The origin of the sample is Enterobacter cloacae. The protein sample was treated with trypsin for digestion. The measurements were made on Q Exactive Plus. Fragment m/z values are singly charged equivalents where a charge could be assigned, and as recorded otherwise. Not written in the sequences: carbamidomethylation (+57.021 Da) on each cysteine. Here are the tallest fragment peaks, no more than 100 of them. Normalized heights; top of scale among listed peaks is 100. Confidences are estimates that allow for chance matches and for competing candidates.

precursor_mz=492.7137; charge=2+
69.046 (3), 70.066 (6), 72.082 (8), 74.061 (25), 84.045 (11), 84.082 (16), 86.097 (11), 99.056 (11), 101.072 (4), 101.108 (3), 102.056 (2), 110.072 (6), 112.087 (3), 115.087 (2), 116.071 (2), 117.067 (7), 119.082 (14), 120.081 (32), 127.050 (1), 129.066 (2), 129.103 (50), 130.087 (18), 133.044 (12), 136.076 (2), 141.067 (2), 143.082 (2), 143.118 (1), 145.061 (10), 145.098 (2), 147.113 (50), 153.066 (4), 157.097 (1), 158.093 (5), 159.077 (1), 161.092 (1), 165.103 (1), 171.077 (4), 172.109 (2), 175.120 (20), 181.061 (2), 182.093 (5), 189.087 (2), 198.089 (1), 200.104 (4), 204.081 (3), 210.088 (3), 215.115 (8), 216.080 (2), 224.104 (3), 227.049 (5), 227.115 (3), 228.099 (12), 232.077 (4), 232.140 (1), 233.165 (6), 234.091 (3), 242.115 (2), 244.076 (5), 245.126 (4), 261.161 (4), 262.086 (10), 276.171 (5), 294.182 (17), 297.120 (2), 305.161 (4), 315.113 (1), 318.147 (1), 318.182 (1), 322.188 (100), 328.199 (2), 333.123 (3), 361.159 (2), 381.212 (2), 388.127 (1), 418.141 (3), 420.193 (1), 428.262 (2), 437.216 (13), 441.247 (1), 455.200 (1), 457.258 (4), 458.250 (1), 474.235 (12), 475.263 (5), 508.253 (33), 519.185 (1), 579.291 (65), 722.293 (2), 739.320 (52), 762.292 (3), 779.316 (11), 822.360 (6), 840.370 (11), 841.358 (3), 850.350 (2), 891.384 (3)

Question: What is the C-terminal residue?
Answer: R (arginine).

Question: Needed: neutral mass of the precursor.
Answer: 983.413 Da, where the mass equals 2 times (m/z − 1.00728).

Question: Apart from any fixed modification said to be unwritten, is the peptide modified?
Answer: No, none.

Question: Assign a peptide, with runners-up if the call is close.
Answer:
1. GSTCAADFR [99%]

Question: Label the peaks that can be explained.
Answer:
  322.188 y2
  579.291 y5
  739.320 y6
  508.253 y4
  120.081 immonium F
  74.061 immonium T
  175.120 y1
  437.216 y3
  133.044 immonium C(cam)
  228.099 b3-H2O
  840.370 y7
  145.061 b2
  262.086 int(TC)
  117.067 a2
  822.360 y7-H2O
  158.093 y1-NH3
  244.076 int(TC-H2O)
  232.077 int(CA)
  305.161 y2-NH3
  171.077 int(ST-H2O)
  234.091 int(TC-CO)
  204.081 int(CA-CO)
  418.141 int(CAAD)
  333.123 int(TCA)
  112.087 immonium R-NH3
  361.159 y6-H2O 2+
  143.082 int(AA)
  115.087 int(AA-CO)
  189.087 int(ST)
  722.293 y6-NH3
  127.050 b2-H2O
  315.113 int(TCA-H2O)
  420.193 y3-NH3
  388.127 b4-H2O
  161.092 int(ST-CO)
  455.200 y8-H2O 2+

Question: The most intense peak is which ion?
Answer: m/z 322.188, ion y2, the last 2 residues (FR), charge 1+.